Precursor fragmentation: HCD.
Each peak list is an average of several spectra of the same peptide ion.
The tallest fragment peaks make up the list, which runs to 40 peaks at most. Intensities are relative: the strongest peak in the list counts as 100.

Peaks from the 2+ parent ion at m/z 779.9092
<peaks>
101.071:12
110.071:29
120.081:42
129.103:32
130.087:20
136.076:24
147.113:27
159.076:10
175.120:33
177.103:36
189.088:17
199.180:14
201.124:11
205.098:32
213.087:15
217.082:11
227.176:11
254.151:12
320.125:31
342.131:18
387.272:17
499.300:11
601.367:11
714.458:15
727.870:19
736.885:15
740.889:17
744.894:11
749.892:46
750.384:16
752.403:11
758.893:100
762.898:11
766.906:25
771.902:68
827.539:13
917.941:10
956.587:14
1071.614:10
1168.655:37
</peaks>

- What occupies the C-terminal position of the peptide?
  The residue is arginine (R).

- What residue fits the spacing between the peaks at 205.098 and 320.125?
  Measured gap 115.027 versus residue mass 115.027: a match to aspartate (D).

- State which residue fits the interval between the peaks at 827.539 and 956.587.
  Difference 129.048, in line with glutamate (E) (residue mass 129.043).

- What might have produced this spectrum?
  GFDAPDEILVDVIR [0.99]

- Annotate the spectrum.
  imm(F) = 120.081, y10 = 1168.655, a2 = 177.103, y1 = 175.120, b2 = 205.098, b3 = 320.125, internal-PDE = 342.131, y3 = 387.272, y6 = 714.458, y8 = 956.587, y7 = 827.539, y5 = 601.367, y9 = 1071.614

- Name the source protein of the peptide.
  Glutamate-pyruvate aminotransferase AlaA (alaA, P0A959), residues 47 to 60.

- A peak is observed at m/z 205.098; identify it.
  The annotation at m/z 205.098 is b2, which stands for the first 2 residues (GF), charge 1+.

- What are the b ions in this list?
  b2 and b3.